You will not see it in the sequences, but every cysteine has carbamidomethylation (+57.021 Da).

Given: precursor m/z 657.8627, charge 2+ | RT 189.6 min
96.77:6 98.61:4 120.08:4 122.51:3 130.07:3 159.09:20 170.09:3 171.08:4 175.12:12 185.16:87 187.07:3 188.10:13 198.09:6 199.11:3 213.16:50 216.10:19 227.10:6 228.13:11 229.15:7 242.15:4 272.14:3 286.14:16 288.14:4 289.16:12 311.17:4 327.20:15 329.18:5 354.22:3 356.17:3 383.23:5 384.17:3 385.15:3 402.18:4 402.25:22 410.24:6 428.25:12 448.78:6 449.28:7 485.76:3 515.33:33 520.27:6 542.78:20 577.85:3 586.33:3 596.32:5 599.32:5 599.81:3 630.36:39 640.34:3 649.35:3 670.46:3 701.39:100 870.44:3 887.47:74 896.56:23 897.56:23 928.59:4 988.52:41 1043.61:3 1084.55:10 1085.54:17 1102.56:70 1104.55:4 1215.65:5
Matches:
1. VLNTWADILNR, probability 65%
2. VINTWADIINR, probability 30%
These differ only by I and L, which have the same mass.
Measured neutral mass: 1313.711 Da
Fragment annotation, taking the likeliest candidate:
* 175.12 = y(1)
* 289.16 = y(2)
* 402.25 = y(3)
* 515.33 = y(4)
* 630.36 = y(5)
* 701.39 = y(6)
* 887.47 = y(7)
* 988.52 = y(8)
* 1102.56 = y(9)
* 1215.65 = y(10)
* 213.16 = b(2)
* 327.20 = b(3)
* 428.25 = b(4)
* 272.14 = y(2)-NH3
* 870.44 = y(7)-NH3
* 485.76 = y(8)-H2O(2+)
* 1084.55 = y(9)-H2O
* 1085.54 = y(9)-NH3
* 542.78 = y(9)-H2O(2+)
* 599.32 = y(10)-H2O(2+)
* 599.81 = y(10)-NH3(2+)
* 410.24 = b(4)-H2O
* 596.32 = b(5)-H2O
* 185.16 = a(2)
* 649.35 = p-NH3(2+)
* 187.07 = internal-AD
* 188.10 = internal-NT-CO
* 198.09 = internal-NT-H2O
* 216.10 = internal-NT
* 228.13 = internal-LN
* 288.14 = internal-TW
* 311.17 = internal-LNT-H2O
* 329.18 = internal-LNT
* 384.17 = internal-NTW-H2O
* 402.18 = internal-NTW
* 159.09 = imm W

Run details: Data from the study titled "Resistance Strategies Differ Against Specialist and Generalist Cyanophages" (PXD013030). Sample conditions: organism: Synechococcus; treatment: cyanophage infection. The protein sample was treated with trypsin for digestion. Acquired on Q Exactive with HCD.